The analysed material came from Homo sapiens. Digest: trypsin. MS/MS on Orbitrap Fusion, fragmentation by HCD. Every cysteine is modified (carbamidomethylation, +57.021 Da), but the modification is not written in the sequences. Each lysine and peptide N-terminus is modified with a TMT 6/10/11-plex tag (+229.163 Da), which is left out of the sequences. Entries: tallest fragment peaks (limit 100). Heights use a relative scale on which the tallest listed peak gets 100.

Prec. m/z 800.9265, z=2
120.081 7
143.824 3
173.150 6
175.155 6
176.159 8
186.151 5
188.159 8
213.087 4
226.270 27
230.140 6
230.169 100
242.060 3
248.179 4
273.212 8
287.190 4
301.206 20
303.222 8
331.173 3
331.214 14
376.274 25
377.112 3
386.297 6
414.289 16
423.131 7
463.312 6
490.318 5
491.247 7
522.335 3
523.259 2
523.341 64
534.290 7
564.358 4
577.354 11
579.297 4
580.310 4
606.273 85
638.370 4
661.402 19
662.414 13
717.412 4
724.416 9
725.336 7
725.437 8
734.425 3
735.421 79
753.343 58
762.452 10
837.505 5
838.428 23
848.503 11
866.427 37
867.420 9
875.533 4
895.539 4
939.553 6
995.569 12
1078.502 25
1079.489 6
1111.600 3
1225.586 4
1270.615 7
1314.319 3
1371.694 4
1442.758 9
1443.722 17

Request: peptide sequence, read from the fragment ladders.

Precursor (2+) at m/z 800.9265: neutral mass 1599.838 Da.

y series, read from the C-terminus, starting from water plus a proton (19.018):
y1 376.274: +357.256 = K(+229.16)
y2 523.341: +147.067 = F
y3 638.370: +115.029 = D
y4 735.421: +97.051 = P
y5 848.503: +113.082 = L/I
y6 995.569: +147.066 = F
y8 1270.615: +275.046 = a gap that may be C(+57.02) + D (this step gives no order)
MH+ - last y ion: 330.23 = T with the terminal +229.16

In the b series, reading runs from the N-terminus and begins at a proton (1.007):
b1 331.214: +330.207 = T with the terminal +229.16
b2 491.247: +160.033 = C(+57.02)
b3 606.273: +115.026 = D
b4 753.343: +147.070 = F
b5 866.427: +113.084 = L/I
b7 1078.502: +212.075 = a gap that may be D + P (this step gives no order)
Remaining mass between the last b ion and MH+ - H2O: 504.33 = a gap that may be F + K(+229.16) (this step gives no order)

The matched peptide reads TCDFLPDFK and has a calculated mass of 1599.837 Da. Telling L from I takes more than these masses.

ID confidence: 0.99
Interpreted peaks: 376.274 = y1 +K; 523.341 = y2 +F; 638.370 = y3 +D; 735.421 = y4 +P; 848.503 = y5 +L; 995.569 = y6 +F; 1270.615 = y8 +CD; 331.214 = b1 +T; 491.247 = b2 +C; 606.273 = b3 +D; 753.343 = b4 +F; 866.427 = b5 +L; 1078.502 = b7 +PD; 717.412 = y4-H2O; 303.222 = a1; 838.428 = a5; 213.087 = int(PD); 423.131 = int(CDF); 120.081 = F immonium; 230.169 = tag ion